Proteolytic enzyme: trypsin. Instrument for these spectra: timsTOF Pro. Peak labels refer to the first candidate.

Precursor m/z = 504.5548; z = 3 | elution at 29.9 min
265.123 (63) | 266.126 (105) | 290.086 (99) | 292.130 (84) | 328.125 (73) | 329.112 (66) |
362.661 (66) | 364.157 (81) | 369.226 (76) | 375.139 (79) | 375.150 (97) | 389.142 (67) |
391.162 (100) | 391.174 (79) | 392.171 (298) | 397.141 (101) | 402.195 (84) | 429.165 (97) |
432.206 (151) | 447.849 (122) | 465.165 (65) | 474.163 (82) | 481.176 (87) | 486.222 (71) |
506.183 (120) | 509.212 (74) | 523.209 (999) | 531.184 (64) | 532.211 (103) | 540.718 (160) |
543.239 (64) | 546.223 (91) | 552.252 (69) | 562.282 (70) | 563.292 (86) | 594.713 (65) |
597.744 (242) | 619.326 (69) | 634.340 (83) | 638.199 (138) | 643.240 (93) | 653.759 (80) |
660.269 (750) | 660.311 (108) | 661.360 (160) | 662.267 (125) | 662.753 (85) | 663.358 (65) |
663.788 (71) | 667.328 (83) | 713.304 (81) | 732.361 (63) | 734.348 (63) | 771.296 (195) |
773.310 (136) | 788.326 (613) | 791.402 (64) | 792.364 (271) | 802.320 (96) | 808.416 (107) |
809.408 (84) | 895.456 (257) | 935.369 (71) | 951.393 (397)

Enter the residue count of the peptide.
It contains 12 residues.

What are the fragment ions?
y_3+ 392.171, y_4+ 523.209, y_5+ 660.269, y_6+ 788.326, y_7+ 951.393, y_8++ 540.718, y_9++ 597.744, y_3-NH3+ 375.139, y_4-NH3+ 506.183, y_5-NH3+ 643.240, y_6-NH3+ 771.296, y_8-NH3++ 532.211, y_10-H2O++ 662.267, y_10-NH3++ 662.753, b_8-H2O++ 486.222, internal QH 266.126, internal YQ 292.130, internal FNE 391.162

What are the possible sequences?
1) AVFNEYQHMC(+57.02)GR	0.99

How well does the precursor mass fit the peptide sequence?
The expected m/z is 504.5555, making the error -1.3 ppm.

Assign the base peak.
The ion observed at m/z 523.209 is y_4+. It represents the last 4 residues (MCGR), charge 1+.

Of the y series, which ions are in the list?
y3, y4, y5, y6, y7, y8 and y9.